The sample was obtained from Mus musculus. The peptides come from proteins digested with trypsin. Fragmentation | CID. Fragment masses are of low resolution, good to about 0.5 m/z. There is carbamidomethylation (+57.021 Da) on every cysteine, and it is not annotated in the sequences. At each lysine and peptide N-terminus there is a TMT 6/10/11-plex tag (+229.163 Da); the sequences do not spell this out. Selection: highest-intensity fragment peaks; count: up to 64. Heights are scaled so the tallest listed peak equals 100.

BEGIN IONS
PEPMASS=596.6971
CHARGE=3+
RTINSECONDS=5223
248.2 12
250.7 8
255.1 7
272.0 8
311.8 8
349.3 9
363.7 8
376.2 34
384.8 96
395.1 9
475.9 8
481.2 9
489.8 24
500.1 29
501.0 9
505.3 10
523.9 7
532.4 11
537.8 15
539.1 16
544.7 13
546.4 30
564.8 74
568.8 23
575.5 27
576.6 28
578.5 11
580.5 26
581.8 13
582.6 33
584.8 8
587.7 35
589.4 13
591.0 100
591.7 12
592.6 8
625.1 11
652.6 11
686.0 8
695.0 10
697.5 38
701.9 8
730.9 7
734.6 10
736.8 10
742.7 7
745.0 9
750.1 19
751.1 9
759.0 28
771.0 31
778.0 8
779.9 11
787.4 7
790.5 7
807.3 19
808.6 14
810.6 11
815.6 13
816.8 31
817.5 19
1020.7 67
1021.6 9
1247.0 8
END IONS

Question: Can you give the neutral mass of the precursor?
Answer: Evaluating 3 × (m/z − 1.00728) gives 1787.069 Da.

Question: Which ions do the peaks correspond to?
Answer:
- y6, 697.5
- y6^2, 349.3
- y7 +I, 810.6
- y9 +PI, 1020.7
- y10^2 +E, 575.5
- y11 +P, 1247.0
- y12^2 +R, 701.9
- b4^2, 384.8
- b6^2 +PI, 489.8
- b7^2 +I, 546.4
- b10^2 +PVT, 695.0
- b11^2 +Q, 759.0
- y2-17, 255.1
- b10-18^2, 686.0
- b11-18^2, 750.1
- b2^2 or y2, 272.0
- p-18^3, 591.0
- y9 M+1, 1021.6

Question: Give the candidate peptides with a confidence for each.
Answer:
1. RRPEPIIPVTQPR (near certain)

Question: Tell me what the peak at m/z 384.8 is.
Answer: At m/z 384.8: b4^2, corresponding to the first 4 residues (RRPE), charge 2+.

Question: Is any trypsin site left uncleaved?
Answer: Missed cleavages: 1; C-terminal to R1.